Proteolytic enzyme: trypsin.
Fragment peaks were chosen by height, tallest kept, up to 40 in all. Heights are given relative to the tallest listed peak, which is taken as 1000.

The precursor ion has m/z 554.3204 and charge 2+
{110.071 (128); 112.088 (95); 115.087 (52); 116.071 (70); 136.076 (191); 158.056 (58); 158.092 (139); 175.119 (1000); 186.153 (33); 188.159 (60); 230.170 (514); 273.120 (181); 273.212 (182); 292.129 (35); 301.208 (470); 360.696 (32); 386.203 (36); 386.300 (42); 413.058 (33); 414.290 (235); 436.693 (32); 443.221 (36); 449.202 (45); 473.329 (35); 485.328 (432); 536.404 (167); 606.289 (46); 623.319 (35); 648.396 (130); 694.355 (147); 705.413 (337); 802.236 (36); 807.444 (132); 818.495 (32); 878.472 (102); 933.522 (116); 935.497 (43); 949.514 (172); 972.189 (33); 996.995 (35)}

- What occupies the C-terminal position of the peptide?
  The residue is arginine (R).

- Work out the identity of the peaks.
  112.088: imm R-NH3 | 136.076: imm Y | 158.092: y1-NH3 | 175.119: y1 | 230.170: cleaved tag | 273.120: y2-NH3 | 273.212: a1 | 292.129: int AYG | 301.208: b1 | 386.203: y3-NH3 | 386.300: a2 | 414.290: b2 | 443.221: y4-NH3 | 449.202: int YGLD | 485.328: b3 | 606.289: y5-NH3 | 623.319: y5 | 648.396: b4 | 694.355: y6 | 705.413: b5 | 807.444: y7 | 818.495: b6 | 933.522: b7

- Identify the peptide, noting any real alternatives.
  [+229.1629]-AIAYGLDR (prob. 99%)

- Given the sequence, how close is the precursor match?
  Expected m/z 554.3216; deviation -2.2 ppm.

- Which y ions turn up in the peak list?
  y1, y5, y6 and y7.

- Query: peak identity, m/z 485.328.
  Ion b3 is the peak at m/z 485.328: the first 3 residues (AIA), charge 1+.

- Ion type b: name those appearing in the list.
  b1, b2, b3, b4, b5, b6 and b7.